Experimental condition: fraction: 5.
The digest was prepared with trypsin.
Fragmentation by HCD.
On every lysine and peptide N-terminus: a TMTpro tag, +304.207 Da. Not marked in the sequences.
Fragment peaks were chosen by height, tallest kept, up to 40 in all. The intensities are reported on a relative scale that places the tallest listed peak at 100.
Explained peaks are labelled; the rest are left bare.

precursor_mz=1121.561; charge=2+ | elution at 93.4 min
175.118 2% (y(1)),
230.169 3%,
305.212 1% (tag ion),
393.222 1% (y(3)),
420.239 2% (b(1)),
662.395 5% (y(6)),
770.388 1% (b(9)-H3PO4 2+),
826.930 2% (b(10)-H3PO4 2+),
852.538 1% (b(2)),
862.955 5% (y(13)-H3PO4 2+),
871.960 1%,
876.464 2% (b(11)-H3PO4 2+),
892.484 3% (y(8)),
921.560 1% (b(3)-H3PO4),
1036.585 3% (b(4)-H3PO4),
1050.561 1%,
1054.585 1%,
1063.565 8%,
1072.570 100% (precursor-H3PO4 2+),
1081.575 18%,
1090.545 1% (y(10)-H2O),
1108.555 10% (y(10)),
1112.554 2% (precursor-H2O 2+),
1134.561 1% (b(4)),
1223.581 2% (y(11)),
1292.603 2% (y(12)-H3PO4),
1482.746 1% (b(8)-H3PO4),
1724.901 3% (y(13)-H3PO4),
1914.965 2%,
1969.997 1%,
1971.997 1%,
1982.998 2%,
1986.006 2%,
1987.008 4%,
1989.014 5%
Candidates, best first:
* DKS(+79.97)DSETEGLVFAR: 0.99
PTMs: phosphorylation on S3 | Elemental formula: C81[13C]14H155N20[15N]4O35P | Monoisotopic mass: 2241.1175 Da | Bond coverage: 8 of 13 | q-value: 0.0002 | Order not fixed by the main ion series: S5-E6, T7-E8, G9-V11, F12-A13